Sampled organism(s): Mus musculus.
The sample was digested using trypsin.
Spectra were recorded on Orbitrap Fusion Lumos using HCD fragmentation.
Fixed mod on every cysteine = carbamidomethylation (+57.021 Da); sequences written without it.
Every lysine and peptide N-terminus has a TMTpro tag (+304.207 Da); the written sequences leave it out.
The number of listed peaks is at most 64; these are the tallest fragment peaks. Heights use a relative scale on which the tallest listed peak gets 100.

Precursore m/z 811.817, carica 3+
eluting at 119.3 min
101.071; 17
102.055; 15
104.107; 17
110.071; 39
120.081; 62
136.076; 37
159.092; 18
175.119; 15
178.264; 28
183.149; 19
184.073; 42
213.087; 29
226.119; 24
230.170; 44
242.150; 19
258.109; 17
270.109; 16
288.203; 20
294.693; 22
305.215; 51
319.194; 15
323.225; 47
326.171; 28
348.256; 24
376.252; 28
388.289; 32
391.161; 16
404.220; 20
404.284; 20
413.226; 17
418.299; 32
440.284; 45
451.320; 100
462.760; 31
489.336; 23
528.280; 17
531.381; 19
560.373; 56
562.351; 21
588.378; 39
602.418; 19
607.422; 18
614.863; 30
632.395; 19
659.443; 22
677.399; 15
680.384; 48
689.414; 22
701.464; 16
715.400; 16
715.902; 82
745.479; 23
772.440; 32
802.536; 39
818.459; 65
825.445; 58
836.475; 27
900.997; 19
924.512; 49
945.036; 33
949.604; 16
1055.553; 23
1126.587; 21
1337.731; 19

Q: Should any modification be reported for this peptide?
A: None.

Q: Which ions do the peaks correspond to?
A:
451.320: y1
120.081: imm. F
305.215: tag ion
110.071: imm. H
802.536: b5
588.378: y2
418.299: b1
294.693: y2^2
602.418: b3
531.381: b2
101.071: imm. Q
949.604: b6
701.464: y3
391.161: int. FQD
102.055: imm. E

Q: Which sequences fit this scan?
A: {"LLASLFQDLQVEALHK": "99%"}

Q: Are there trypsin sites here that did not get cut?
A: Zero.

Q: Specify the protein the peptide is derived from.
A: E3 ubiquitin-protein ligase UBR4 (Ubr4, A2AN08), residues 483 to 498.

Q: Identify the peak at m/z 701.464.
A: Peak m/z 701.464 -> y3: the last 3 residues (LHK), charge 1+.

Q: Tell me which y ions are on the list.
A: y1, y2 and y3.